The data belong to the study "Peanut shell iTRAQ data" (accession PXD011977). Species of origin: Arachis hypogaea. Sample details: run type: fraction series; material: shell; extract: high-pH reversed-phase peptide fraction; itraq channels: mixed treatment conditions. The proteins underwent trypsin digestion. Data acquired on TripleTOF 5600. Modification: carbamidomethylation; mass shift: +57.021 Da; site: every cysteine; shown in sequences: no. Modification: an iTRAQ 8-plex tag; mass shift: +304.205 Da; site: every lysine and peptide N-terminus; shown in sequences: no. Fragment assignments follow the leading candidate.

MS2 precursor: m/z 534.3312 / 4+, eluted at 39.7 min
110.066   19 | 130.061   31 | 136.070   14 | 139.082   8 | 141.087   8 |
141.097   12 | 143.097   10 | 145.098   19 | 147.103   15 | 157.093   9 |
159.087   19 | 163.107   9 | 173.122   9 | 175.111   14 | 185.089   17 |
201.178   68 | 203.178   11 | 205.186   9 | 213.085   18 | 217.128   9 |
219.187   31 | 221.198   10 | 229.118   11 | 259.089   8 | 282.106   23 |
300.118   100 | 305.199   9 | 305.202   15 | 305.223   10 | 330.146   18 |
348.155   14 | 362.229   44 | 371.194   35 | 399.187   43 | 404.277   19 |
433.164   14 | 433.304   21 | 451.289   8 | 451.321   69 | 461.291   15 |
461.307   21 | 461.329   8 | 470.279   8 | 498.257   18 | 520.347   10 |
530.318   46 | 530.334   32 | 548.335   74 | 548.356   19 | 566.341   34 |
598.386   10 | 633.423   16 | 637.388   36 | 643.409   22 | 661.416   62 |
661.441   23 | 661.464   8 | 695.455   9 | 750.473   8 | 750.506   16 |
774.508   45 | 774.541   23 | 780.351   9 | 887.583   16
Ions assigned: 451.321 (y1+), 566.341 (y2+), 637.388 (y3+), 750.473 (y4+), 362.229 (b1+), 461.307 (b2+), 548.335 (b3+), 661.416 (b4+), 774.508 (b5+), 887.583 (b6+), 530.318 (b3-H2O+), 643.409 (b4-H2O+), 433.304 (a2+), 520.347 (a3+), 633.423 (a4+), 300.118 (int(PSD)), 399.187 (int(PSDV)), 498.257 (int(PSDVV))
Candidate: GVSLLLPSDVVIADK
Match confidence: 0.99
Could also be: none found
Formula: C83[13C]14H168N22[15N]2O28; Calculated monoisotopic mass: 2133.2870 Da; Precursor mass error: +4.1 ppm; Matched intensity: 48%; Backbone bonds with an ion: 10 of 14; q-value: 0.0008; Observed mass: 2133.296 Da; Order not shown by the fragments: P7-V11